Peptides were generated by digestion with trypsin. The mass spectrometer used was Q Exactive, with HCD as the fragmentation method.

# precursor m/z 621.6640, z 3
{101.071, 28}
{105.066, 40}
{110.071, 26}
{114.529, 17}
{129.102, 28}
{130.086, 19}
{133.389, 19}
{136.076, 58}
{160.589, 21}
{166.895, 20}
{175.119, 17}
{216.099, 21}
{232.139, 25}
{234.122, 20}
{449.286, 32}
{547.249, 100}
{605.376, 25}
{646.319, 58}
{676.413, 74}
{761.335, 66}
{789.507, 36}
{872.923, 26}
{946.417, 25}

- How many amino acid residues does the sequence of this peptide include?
  Number of residues: 18.

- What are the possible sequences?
  VVHLVGAIQNADVGEEGR (near certain)

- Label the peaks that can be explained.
  101.07 -> Q immonium; 110.07 -> H immonium; 175.12 -> y1; 232.14 -> y2; 449.29 -> b4; 547.25 -> y5; 605.38 -> b6; 646.32 -> y6; 676.41 -> b7; 761.34 -> y7; 789.51 -> b8; 946.42 -> y9

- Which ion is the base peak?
  The peak at m/z 547.249 comes from y5, that is, the last 5 residues (GEEGR), charge 1+.